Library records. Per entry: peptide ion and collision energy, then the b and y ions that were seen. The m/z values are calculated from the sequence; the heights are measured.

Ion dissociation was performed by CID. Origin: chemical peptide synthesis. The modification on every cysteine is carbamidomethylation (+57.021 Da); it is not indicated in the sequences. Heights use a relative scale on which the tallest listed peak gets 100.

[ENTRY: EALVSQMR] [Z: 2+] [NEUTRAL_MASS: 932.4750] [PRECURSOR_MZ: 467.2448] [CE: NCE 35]
   ProductMz         Int.          Ion
     521.250       100.00           y4
     367.205        32.01        y6^2+
     620.318        18.01           y5
     434.218        10.00           y3
     306.159         9.00           y2
     413.239         8.00           b4
     733.403         7.00           y6
     314.171         5.00           b3
     201.087         4.00           b2
     175.119         3.00           y1
     310.663         1.00        y5^2+

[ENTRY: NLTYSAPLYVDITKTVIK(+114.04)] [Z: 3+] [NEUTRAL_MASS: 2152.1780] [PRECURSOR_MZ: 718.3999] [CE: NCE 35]
   ProductMz         Int.          Ion
     831.477       100.00       y14^2+
     913.009        99.02       y15^2+
     963.533        68.99       y16^2+
     947.022        62.01       b17^2+
     261.156        32.01           y1
     702.451        32.01           y5
     703.916        30.00       y11^2+
     787.961        24.00       y13^2+
     329.182        18.99           b3
     650.314        18.99           b6
     803.499        18.99           y6
     374.240        17.00           y2
     747.367        16.00           b7
     752.443        16.00       y12^2+
     516.308        13.00        y8^2+
     574.356        13.00           y4
     890.480        12.00       b16^2+
     579.277        10.00           b5
     228.134         9.00           b2
     473.308         9.00           y3
     860.451         9.00           b8
    1031.609         8.00           y8
     458.795         7.00        y7^2+
     790.422         6.00       b14^2+
     916.583         6.00           y7
     565.843         5.00        y9^2+
    1020.075         4.00       y17^2+
    1122.583         4.00          b10
     492.245         3.00           b4
    1023.515         3.00           b9
     237.158         2.00        y3^2+
     351.729         2.00        y5^2+
     402.253         2.00        y6^2+
    1130.678         2.00           y9
    1350.694         2.00          b12
    1237.610         1.00          b11
    1451.742         1.00          b13

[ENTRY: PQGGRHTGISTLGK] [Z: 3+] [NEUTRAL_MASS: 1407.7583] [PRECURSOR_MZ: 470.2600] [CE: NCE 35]
   ProductMz         Int.          Ion
     592.331       100.00       y12^2+
     656.360        59.57       y13^2+
     452.741        28.10        b9^2+
     631.834        20.23       b13^2+
     226.119        15.73           b2
     603.323        10.11       b12^2+
     633.322         7.87           b6
     505.298         6.74           y5
     675.404         6.74           y7
     204.134         5.62           y2
     618.382         5.62           y6
     317.218         4.50           y3
     496.263         4.50           b5
     546.781         4.50       b11^2+
     563.820         4.50       y11^2+
     367.688         3.37        b7^2+
     418.266         3.37           y4
     147.113         2.25           y1
     388.729         2.25        y8^2+
     396.199         2.25        b8^2+
     776.451         2.25           y8
     457.259         1.12        y9^2+

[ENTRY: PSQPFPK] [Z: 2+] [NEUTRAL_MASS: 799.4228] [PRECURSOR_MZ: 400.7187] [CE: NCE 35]
   ProductMz         Int.          Ion
     488.287       100.00           y4
     391.234        58.98           y3
     703.377        50.98           y6
     244.166        34.01           y2
     313.151        30.00           b3
     616.345        18.99           y5
     185.092        17.00           b2
     557.272        16.00           b5
     147.113         6.00           y1
     654.325         4.00           b6
     308.676         3.00        y5^2+
     410.203         3.00           b4
     352.192         2.00        y6^2+

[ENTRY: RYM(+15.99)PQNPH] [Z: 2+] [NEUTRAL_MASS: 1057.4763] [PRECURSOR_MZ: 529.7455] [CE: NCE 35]
   ProductMz         Int.          Ion
     806.361       100.00           b6
     253.130        47.00           y2
     467.207        47.00           b3
     403.684        20.00        b6^2+
     592.284        18.99           y5
     451.695        16.00        y7^2+
     692.318        15.00           b5
     156.077         5.00           y1
     320.172         4.00           b2
     367.172         3.00           y3
     346.663         2.00        b5^2+
     739.319         2.00           y6
     902.383         1.00           y7
     903.414         1.00           b7

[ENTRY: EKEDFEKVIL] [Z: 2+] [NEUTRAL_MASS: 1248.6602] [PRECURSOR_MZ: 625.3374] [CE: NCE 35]
   ProductMz         Int.          Ion
     559.790       100.00        b9^2+
    1005.489        17.00           b8
     560.816        12.00        y9^2+
     502.214        10.00           b4
     245.186         7.00           y2
     503.248         6.00        b8^2+
     906.420         5.00           b7
     601.392         4.00           y5
     748.460         4.00           y6
     863.487         4.00           y7
     992.530         4.00           y8
    1118.573         3.00           b9
    1120.625         3.00           y9
     472.349         2.00           y4
     778.325         2.00           b6
     258.145         1.00           b2

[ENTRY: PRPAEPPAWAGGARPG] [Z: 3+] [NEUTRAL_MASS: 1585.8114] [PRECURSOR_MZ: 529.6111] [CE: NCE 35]
   ProductMz         Int.          Ion
     514.273       100.00           y6
     501.761        58.98        b9^2+
     707.871        41.99       b14^2+
     537.280        33.01       b10^2+
     565.791        31.01       b11^2+
     585.310        31.01           y7
     518.770        26.00       y11^2+
     457.252        23.00           y5
     408.722        18.01        b8^2+
     816.436        16.00           b8
     551.294        13.00           b5
     386.198        12.00        y8^2+
     667.336        11.00       y14^2+
     594.301         9.00       b12^2+
     373.203         7.00        b7^2+
     400.230         7.00           y4
     771.390         7.00           y8
     422.251         6.00           b4
     629.820         6.00       b13^2+
     329.193         5.00           y3
     470.243         5.00       y10^2+
     293.159         4.00        y7^2+
     173.092         3.00           y2
     229.130         3.00        y5^2+
     257.640         3.00        y6^2+
     618.810         3.00       y13^2+
     648.346         3.00           b6
     254.161         2.00           b2
     745.399         2.00           b7
     842.427         2.00           y9
    1002.516         2.00           b9
     324.677         1.00        b6^2+
     583.291         1.00       y12^2+